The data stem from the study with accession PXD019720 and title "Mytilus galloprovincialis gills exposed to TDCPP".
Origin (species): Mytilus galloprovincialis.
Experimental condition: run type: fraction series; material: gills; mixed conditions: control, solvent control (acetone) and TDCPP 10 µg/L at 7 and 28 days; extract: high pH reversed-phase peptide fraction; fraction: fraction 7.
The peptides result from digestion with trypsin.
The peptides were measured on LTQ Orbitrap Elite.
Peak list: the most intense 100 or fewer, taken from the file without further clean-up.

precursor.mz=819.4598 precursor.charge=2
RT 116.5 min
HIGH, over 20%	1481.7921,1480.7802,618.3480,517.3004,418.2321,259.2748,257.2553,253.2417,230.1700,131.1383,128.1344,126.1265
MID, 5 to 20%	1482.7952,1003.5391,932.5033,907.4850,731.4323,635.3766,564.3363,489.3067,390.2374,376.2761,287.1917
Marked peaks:
ion	m/z
y1 +K[TMT6plex]	376.2761
y3 +GM	564.3363
y4 +A	635.3766
y7 +SNA	907.4850
b1 +[TMT6plex]-G	287.1917
b2 +M	418.2321
b3 +V	517.3004
b4 +T	618.3480
b5 +I	731.4323
b7 +SN	932.5033
b8 +A	1003.5391
a2	390.2374
a3	489.3067
whole tag	230.1700
tag reporter	126.1265
tag reporter	128.1344
tag reporter	131.1383
Peptide matches:
1. [TMT6plex]-GMVTISNAAGMK[TMT6plex] (99%)
Molecular formula: C64[13C]8H126N16[15N]2O20S2 | Monoisotopic mass: 1636.9046 Da | Error: +0.3 ppm | Bond coverage: 9 of 11 | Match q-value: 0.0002